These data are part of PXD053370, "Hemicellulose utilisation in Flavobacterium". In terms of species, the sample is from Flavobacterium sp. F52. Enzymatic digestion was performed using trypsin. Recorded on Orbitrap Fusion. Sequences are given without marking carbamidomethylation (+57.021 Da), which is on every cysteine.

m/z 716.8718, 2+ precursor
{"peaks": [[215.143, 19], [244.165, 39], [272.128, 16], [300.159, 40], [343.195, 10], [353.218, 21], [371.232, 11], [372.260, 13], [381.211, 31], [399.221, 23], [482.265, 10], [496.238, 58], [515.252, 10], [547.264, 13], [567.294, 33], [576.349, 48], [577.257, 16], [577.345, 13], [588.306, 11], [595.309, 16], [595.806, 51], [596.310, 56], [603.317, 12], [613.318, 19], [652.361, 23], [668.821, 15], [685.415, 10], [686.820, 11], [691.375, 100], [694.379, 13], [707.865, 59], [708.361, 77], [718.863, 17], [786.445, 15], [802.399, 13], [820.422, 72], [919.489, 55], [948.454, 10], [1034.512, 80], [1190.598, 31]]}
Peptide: EIGVDVEN[+0.9840]GFKPK
Match probability: 99%
Other possibilities: none found
Modifications: deamidation on N8 | Monoisotopic mass: 1431.7246 Da | Precursor mass error: +3.1 ppm | Matched intensity: 72% | Cleavages seen: 9 of 12 | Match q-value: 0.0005 | Observed mass: 1431.729 Da
Labelled peaks: {"691.375": "y6", "1034.512": "y9", "708.361": "parent-NH3++", "820.422": "y7", "707.865": "parent-H2O++", "496.238": "b5-H2O", "596.310": "y11++ iso1", "919.489": "y8", "595.806": "y11++", "576.349": "y5", "244.165": "y2", "567.294": "y10++", "381.211": "b4-H2O", "1190.598": "y11", "399.221": "b4", "613.318": "b6", "595.309": "b6-H2O", "372.260": "y3"}